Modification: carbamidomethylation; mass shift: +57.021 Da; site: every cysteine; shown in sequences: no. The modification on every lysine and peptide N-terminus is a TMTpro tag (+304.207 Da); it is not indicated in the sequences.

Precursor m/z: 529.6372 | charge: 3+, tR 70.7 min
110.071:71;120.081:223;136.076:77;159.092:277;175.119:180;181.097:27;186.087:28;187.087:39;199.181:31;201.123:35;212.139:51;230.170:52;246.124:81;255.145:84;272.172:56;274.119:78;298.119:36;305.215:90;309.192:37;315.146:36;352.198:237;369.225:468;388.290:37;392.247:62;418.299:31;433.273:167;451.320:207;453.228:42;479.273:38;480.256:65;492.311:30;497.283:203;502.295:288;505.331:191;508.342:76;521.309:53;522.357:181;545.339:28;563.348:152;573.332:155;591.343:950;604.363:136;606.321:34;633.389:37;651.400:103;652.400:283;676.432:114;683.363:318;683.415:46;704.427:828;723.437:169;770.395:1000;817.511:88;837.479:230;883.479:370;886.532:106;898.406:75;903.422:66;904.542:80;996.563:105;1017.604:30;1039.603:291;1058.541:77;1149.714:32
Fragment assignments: imm(W) = 159.092, y1 = 175.119, int. IS = 201.123, int. SW-CO = 246.124, y2-NH3 = 255.145, y2 = 272.172, int. SW = 274.119, whole tag = 305.215, int. WQ = 315.146, y3-NH3 = 352.198, y3 = 369.225, b1 = 433.273, y4-H2O = 479.273, y4-NH3 = 480.256, a2 = 492.311, y4 = 497.283, b2-H2O = 502.295, a3 = 563.348, b3-H2O = 573.332, b3 = 591.343, a4 = 676.432, y5 = 683.363, b4 = 704.427, y6 = 770.395, b5 = 817.511, y7 = 883.479, b6-H2O = 886.532, b6 = 904.542, y8 = 996.563
Candidate: QSALISWQPPR
Estimated confidence: 99%
Lower-ranked matches: nothing close
Modified residues: only the fixed ones; Chemical formula: C66[13C]7H116N18[15N]2O19; Backbone bonds with an ion: 9 of 10; Order taken from the database: S2-A3

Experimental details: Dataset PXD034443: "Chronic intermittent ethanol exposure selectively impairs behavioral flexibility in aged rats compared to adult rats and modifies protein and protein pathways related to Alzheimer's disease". The sample under study is from Rattus norvegicus. The sample: material: hippocampus; time: young adult (8 weeks old at start); tmt mix: ethanol gavage and water gavage rats; fraction: 11. Peptides were produced with trypsin as the protease. The mass spectrometer was Q Exactive HF.